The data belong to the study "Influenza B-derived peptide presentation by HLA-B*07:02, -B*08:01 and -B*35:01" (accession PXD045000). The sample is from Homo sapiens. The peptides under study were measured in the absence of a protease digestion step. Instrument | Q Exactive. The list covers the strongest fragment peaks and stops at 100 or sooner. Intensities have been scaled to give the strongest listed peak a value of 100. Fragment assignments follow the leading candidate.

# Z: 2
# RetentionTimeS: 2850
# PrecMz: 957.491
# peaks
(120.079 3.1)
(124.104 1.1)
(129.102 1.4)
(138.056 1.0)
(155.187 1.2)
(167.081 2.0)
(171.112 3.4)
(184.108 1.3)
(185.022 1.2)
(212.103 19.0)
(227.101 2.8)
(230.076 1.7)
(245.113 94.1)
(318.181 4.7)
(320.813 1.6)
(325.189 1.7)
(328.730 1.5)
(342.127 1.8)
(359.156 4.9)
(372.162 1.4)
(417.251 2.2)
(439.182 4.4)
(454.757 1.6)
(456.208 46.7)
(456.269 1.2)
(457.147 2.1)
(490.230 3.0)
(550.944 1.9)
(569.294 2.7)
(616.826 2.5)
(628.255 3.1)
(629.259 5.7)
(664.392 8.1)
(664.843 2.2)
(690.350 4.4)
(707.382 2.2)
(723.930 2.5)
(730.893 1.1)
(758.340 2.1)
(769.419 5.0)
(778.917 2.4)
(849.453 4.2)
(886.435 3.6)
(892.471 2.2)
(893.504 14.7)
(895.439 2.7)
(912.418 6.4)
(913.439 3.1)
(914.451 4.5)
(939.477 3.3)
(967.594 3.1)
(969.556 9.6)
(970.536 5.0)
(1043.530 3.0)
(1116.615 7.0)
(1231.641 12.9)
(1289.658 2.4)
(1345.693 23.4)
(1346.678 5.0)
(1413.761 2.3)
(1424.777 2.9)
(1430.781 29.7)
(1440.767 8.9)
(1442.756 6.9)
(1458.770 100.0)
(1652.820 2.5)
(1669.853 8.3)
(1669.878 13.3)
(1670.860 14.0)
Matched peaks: 245.11 y2+ +PE, 359.16 y3+ +N, 456.21 y4+ +P, 569.29 y5+ +L, 171.11 b2+ +VA, 318.18 b3+ +F, 417.25 b4+ +V, 969.56 b9+, 1116.62 b10+ +F, 1231.64 b11+ +D, 1345.69 b12+ +N, 1458.77 b13+ +L, 1669.88 b15+ +PN, 227.10 y2-H2O+, 342.13 y3-NH3+, 439.18 y4-NH3+, 664.39 b6-H2O+, 664.84 b12-NH3++, 1440.77 b13-H2O+, 769.42 b14-H2O++, 1652.82 b15-NH3+, 1430.78 a13+, 184.11 int(PN-CO), 212.10 int(PN), 230.08 int(DN), 325.19 int(NLP), 490.23 int(FDNL), 120.08 imm. F
Ranked matches:
* VAFVKHSTVFDNLPNPE, probability 0.99
Calculated mass: 1912.9683 Da | Explained intensity: 75% | Bonds covered: 10 of 16 | From protein: Serotransferrin (TF, Q29443) | Protein positions: 225-241 | Species: Bos taurus